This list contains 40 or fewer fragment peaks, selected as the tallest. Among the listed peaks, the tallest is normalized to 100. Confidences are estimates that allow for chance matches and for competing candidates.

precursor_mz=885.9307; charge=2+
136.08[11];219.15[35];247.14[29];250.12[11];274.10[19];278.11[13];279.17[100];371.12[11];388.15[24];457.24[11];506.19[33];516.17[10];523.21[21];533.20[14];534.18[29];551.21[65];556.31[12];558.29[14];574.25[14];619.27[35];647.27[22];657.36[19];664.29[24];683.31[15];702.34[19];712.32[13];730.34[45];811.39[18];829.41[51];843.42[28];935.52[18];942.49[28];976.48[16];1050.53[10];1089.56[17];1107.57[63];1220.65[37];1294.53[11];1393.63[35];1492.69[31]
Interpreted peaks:
m/z 279.17: y2
m/z 935.52: y9
m/z 1107.57: y11
m/z 1220.65: y12
m/z 274.10: b3
m/z 388.15: b4
m/z 551.21: b5
m/z 664.29: b6
m/z 619.27: b12 2+
m/z 1393.63: b14
m/z 1492.69: b15
m/z 1089.56: y11-H2O
m/z 371.12: b4-NH3
m/z 533.20: b5-H2O
m/z 534.18: b5-NH3
m/z 647.27: b6-NH3
m/z 523.21: a5
m/z 219.15: int(VF-CO)
m/z 247.14: int(VF)
m/z 250.12: int(NY-CO)
m/z 278.11: int(NY)
m/z 136.08: immonium Y
Matches:
#1 SGENYIGDTKGDGVVFL	confident, 99%
Modified residues: none
Formula: C78H119N19O28
Theoretical neutral mass: 1769.8472 Da
Error: -0.2 ppm
Matched intensity: 64%
Bonds covered: 8 of 16
Species: Sordaria macrospora
Measured neutral mass: 1769.847 Da

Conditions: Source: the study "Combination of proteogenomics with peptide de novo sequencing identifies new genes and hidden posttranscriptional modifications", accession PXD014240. Taxon: Sordaria macrospora. Experimental condition: strain: R19027 (wild type); genotype: wild type; genome: PRJNA391581; material: mycelium; time: 7 days; medium: BMM liquid medium; method: trypsin digestion, pH 8. Proteins were cut into peptides with trypsin.